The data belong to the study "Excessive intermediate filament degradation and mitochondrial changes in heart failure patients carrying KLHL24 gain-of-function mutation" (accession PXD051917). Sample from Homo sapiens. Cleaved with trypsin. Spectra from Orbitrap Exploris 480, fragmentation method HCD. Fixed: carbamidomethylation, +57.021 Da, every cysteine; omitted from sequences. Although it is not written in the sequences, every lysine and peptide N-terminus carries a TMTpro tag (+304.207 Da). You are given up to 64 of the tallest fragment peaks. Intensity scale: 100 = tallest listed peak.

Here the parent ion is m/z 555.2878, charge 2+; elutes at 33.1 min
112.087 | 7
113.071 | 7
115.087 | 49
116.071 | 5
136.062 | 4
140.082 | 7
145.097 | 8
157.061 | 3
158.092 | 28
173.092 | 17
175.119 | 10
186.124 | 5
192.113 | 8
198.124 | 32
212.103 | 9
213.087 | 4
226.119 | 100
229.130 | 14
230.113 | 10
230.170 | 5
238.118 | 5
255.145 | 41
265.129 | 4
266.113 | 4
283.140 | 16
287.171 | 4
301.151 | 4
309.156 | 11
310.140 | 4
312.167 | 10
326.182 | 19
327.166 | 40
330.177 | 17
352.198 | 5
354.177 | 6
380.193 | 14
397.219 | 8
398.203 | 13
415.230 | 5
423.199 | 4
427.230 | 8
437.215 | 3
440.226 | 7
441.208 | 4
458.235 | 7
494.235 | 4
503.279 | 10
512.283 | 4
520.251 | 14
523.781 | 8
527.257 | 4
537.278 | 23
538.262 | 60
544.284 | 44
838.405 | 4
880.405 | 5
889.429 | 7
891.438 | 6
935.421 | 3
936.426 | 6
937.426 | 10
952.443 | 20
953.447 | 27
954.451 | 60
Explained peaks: 175.12: y1+ +R; 838.41: b5+; 158.09: y1-NH3+; 255.15: y2-NH3+; 312.17: y3-NH3+; 112.09: immonium R-NH3
Candidate peptides:
* TQCSGPR (90%)
Modifications: only the fixed ones
Elemental formula: C38[13C]7H77N13[15N]2O15S
Matched intensity: 11%
Bond coverage: 2 of 6
From protein: Dipeptidyl peptidase 9 (DPP9, Q86TI2)
Species: Homo sapiens
Order not shown by the fragments: T1-G5